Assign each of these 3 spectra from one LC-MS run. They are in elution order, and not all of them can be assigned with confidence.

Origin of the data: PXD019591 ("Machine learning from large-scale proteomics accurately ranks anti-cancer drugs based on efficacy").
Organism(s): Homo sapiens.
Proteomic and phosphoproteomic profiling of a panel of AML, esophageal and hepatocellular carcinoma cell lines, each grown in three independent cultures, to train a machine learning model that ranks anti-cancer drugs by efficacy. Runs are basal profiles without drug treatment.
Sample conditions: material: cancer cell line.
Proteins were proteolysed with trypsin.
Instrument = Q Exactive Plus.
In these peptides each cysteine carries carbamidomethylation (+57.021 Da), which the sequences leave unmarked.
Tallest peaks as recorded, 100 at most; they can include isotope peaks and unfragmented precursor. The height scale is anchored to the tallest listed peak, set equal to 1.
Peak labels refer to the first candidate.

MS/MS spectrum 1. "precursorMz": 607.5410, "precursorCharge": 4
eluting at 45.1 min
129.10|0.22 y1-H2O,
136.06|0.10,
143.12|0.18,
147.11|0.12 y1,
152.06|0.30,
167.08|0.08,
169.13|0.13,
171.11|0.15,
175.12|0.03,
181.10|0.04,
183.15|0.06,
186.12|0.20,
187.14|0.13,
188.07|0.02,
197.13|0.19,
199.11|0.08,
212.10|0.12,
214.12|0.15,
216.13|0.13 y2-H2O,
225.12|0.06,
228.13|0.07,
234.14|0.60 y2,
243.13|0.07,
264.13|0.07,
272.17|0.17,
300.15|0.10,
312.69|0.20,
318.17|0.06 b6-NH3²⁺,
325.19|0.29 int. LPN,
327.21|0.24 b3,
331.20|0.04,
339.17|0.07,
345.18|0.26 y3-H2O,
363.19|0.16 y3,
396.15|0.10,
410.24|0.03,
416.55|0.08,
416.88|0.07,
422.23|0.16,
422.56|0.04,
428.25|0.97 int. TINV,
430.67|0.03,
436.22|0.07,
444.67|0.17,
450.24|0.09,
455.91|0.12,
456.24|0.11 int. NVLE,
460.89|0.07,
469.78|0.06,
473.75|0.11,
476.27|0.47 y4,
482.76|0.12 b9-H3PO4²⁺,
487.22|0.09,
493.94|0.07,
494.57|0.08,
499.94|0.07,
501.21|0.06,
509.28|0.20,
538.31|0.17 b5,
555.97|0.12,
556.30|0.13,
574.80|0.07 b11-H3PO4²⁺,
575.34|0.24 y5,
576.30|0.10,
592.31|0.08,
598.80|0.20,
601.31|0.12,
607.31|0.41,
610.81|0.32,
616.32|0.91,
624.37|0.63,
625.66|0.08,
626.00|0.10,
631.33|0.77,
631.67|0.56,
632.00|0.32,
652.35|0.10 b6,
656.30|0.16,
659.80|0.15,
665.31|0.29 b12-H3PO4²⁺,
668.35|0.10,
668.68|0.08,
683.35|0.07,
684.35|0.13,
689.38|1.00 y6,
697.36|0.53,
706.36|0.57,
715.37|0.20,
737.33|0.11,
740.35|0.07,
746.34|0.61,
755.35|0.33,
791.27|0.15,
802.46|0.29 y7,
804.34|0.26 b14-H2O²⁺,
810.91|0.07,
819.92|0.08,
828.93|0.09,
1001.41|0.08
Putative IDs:
1. GRLPNNSS(ph)RPST(ph)PTINVLESK (tentative)
2. GRLPNNS(ph)SRPST(ph)PTINVLESK (tentative)
3. GRLPNNSS(ph)RPS(ph)TPTINVLESK (doubtful)
4. GRLPNNS(ph)SRPS(ph)TPTINVLESK (doubtful)
Too few site-determining ions to place the modification firmly.
Protein match: Histone-lysine N-methyltransferase EZH2 (EZH2, Q15910)
Species: Homo sapiens

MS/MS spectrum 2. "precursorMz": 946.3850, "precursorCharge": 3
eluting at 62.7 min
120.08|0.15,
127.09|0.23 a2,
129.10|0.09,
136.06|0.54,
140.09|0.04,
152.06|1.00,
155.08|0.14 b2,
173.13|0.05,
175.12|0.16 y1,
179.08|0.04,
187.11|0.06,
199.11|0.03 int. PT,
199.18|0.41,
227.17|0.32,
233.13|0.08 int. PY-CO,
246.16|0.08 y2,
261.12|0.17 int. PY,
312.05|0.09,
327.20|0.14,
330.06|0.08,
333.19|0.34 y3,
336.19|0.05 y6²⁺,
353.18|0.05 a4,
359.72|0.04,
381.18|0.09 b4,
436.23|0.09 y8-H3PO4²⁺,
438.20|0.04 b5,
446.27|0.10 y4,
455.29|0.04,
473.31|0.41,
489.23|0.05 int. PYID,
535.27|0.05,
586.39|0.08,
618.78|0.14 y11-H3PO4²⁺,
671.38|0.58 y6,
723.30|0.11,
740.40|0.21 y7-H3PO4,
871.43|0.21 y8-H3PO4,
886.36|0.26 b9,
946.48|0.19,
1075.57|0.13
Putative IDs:
1. GPPEGSETMPYIDES(ph)PTMS(ph)PQLSAR (fairly confident)
Chemical formula: C113H179N29O48P2S2
Protein match: Active breakpoint cluster region-related protein (ABR, Q12979)
Species: Homo sapiens

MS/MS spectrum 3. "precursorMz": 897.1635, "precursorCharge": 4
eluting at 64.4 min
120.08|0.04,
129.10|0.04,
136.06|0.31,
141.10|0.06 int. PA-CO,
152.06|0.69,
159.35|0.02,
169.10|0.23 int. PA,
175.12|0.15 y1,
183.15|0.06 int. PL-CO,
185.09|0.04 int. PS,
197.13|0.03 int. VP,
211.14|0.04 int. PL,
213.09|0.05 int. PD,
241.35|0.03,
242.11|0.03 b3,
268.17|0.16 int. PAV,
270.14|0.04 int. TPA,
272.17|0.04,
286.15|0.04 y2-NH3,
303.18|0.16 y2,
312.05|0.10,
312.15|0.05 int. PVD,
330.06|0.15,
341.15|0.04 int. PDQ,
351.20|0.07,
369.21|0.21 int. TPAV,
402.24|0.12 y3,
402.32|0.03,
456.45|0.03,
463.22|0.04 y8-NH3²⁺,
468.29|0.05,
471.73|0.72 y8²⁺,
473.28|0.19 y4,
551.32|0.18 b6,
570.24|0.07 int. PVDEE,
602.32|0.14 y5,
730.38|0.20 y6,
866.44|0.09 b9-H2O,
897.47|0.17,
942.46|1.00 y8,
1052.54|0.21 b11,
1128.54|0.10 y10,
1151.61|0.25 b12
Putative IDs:
1. GPSPLVTMTPAVPAVT(ph)PVDEESSDGEPDQEAVQR (tentative)
2. GPSPLVTMTPAVPAVTPVDEES(ph)SDGEPDQEAVQR (doubtful)
3. GPSPLVTMTPAVPAVTPVDEESS(ph)DGEPDQEAVQR (doubtful)
Too few site-determining ions to place the modification firmly.
Protein match: Isoform 4 of Serine/threonine-protein kinase SIK3 (SIK3, Q9Y2K2-8)
Species: Homo sapiens